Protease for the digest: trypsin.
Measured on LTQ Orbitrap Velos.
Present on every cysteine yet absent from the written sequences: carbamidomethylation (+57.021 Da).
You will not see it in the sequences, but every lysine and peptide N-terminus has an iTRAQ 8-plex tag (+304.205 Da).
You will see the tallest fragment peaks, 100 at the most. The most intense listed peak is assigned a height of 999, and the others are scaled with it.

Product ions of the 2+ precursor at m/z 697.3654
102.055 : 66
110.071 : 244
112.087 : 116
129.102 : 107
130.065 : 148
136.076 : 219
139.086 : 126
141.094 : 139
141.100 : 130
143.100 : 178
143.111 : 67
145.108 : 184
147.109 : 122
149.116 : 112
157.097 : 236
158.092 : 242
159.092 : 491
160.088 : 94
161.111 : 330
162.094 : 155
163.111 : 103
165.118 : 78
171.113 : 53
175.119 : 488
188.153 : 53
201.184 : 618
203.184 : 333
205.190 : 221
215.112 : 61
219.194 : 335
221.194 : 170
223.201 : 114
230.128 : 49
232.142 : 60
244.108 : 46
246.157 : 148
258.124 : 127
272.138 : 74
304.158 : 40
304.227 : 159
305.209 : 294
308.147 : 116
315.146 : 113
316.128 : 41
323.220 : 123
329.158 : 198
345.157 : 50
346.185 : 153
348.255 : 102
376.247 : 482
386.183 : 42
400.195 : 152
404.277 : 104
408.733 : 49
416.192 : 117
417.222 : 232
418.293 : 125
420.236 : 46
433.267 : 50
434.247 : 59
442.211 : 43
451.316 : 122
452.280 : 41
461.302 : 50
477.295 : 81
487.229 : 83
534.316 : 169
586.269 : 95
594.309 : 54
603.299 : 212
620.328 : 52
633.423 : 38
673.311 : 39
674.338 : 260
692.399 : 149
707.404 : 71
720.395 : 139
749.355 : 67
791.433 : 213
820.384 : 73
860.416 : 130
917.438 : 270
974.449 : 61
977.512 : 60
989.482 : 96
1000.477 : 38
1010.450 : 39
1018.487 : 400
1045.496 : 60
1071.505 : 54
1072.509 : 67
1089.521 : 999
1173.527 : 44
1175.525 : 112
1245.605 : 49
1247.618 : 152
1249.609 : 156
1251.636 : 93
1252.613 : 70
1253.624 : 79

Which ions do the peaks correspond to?
R-17 immonium 112.087, y1-17 158.092, W immonium 159.092, y1 175.119, y2-17 215.112, y2 232.142, y3-17 272.138, internal GWA 315.146, y4-17 329.158, internal TGW 345.157, y4 346.185, a1 348.255, b1 376.247, internal AWAG 386.183, y5-17 400.195, internal TGWA 416.192, y5 417.222, b2 477.295, b3 534.316, y6-17 586.269, y6 603.299, y7 674.338, a4 692.399, b4 720.395, b5 791.433, y8 860.416, y9 917.438, b6 977.512, y10-18 1000.477, y10 1018.487

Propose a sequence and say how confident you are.
1. ATGWAWAGGGR 0.99

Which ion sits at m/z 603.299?
Identity of m/z 603.299: y6 - the last 6 residues (WAGGGR), charge 1+.

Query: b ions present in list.
b1, b2, b3, b4, b5 and b6.

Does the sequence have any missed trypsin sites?
No.